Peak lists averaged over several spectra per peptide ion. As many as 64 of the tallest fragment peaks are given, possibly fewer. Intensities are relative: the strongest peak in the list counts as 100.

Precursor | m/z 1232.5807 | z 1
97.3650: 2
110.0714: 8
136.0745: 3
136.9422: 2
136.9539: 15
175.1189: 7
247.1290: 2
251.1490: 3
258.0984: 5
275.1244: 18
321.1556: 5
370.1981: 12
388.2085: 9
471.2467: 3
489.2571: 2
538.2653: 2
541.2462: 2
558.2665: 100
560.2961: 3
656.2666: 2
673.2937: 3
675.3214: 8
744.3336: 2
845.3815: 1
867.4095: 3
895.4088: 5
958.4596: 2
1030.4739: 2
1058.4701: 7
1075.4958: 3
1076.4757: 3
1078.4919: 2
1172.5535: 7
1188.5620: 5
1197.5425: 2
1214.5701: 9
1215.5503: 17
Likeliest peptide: HHITADGYYR
Estimated confidence: 99%
Monoisotopic mass: 1231.5734 Da; Matched intensity: 76%; Cleavages seen: 7 of 9; Protein's organism: Escherichia coli; Stretches of unproven order: G7-Y8
Marked peaks:
97.3650: 2 "n/a"
110.0714: 8 "imm. H"
136.0745: 3 "imm. Y"
136.9422: 2 "n/a"
136.9539: 15 "n/a"
175.1189: 7 "y1+"
247.1290: 2 "a2+"
251.1490: 3 "internal HI"
258.0984: 5 "n/a"
275.1244: 18 "b2+"
321.1556: 5 "n/a"
370.1981: 12 "n/a"
388.2085: 9 "b3+"
471.2467: 3 "n/a"
489.2571: 2 "b4+"
538.2653: 2 "n/a"
541.2462: 2 "n/a"
558.2665: 100 "y4+"
560.2961: 3 "b5+"
656.2666: 2 "y5-NH3+"
673.2937: 3 "y5+"
675.3214: 8 "b6+"
744.3336: 2 "y6+"
845.3815: 1 "y7+"
867.4095: 3 "a8+"
895.4088: 5 "b8+"
958.4596: 2 "y8+"
1030.4739: 2 "a9+"
1058.4701: 7 "b9+"
1075.4958: 3 "n/a"
1076.4757: 3 "n/a"
1078.4919: 2 "y9-NH3+"
1172.5535: 7 "n/a"
1188.5620: 5 "n/a"
1197.5425: 2 "n/a"
1214.5701: 9 "precursor-H2O+"
1215.5503: 17 "precursor-NH3+"

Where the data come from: Derived from Escherichia coli. For these spectra the fragmentation method was HCD.